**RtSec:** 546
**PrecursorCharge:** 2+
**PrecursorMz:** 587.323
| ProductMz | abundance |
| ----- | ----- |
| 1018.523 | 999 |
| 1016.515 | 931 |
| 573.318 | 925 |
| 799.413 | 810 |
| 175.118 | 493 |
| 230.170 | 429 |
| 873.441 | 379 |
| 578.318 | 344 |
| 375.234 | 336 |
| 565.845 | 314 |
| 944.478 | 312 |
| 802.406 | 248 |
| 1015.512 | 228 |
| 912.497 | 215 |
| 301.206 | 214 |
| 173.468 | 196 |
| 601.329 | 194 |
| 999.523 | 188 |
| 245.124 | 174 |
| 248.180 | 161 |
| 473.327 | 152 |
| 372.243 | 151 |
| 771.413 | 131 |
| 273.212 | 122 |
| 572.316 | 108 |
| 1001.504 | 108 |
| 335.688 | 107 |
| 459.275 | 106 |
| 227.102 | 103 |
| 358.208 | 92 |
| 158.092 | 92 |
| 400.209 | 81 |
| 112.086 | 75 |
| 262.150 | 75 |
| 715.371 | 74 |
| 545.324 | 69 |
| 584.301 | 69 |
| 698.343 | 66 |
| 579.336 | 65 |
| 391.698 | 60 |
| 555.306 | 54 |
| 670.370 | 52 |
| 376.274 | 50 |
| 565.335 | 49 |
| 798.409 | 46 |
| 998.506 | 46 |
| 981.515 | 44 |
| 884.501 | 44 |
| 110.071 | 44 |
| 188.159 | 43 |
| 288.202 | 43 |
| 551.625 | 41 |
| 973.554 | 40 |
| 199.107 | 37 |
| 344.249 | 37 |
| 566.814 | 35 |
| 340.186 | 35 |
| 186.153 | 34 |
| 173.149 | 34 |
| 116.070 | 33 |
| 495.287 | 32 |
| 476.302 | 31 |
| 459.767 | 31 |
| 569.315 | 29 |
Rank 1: [TMT6plex]-AASNPELSR, 0.99
Formula: C46[13C]4H85N14[15N]O17; Theoretical neutral mass: 1172.6352 Da; Matched intensity: 59%; Bond coverage: 8 of 8; From protein: Methyltransferase type 11 domain-containing protein (CTHT_0005530, G0RY59); Measured neutral mass: 1172.631 Da; Residues whose order the peaks leave open: none
Annotation:
175.118 y1
262.150 y2
375.234 y3
601.329 y5
715.371 y6
802.406 y7
873.441 y8
301.206 b1
372.243 b2
459.275 b3
573.318 b4
670.370 b5
799.413 b6
912.497 b7
999.523 b8
158.092 y1-17
245.124 y2-17
358.208 y3-17
584.301 y5-17
698.343 y6-17
555.306 b4-18
981.515 b8-18
273.212 a1
344.249 a2
545.324 a4
771.413 a6
884.501 a7
578.318 precursor-18(2+)
199.107 internal PE-28
227.102 internal PE
340.186 internal PEL
112.086 Imm-R-17
230.170 tag ion

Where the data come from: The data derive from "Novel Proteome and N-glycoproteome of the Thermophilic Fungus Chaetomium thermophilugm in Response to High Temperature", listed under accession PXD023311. In terms of species, the sample is from Thermochaetoides thermophila. Conditions of this sample: strain: CGMCC 3.17990; material: mycelium; medium: CCM medium; time: 3 days growth; temperature: 30, 50 and 55 °C mixed in one TMT set; fraction: 11. Peptides were produced with trypsin as the protease. The peptide ions were fragmented by HCD; the mass spectrometer was Q Exactive Plus.